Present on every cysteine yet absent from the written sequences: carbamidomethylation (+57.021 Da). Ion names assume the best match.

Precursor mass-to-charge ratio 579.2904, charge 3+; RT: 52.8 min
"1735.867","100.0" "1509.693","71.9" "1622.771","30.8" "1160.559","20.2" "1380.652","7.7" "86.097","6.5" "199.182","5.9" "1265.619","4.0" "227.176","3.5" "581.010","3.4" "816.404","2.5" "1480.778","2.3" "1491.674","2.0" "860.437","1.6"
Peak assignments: y11 (1265.62), y12 +D (1380.65), y13 +E (1509.69), y14 +I (1622.77), b2 +II (227.18), y13-H2O (1491.67), a2 (199.18), precursor (1735.87), immonium L/I (86.10)
Hits:
* IIEDANGYRDEVVSR - 45%
* ILEDANGYRDEVVSR - 45%
Mass alone cannot separate the I and L versions.
Observed mass: 1734.849 Da

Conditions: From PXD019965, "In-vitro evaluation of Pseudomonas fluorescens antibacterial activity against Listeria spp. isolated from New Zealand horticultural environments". Species sampled: Pseudomonas fluorescens. Experimental condition: material: cells; medium: BHI broth; time: 24 h growth; extract: whole-cell lysate, tryptic digest. Proteolysis was carried out with trypsin. Mass spectrometer used: TripleTOF 6600.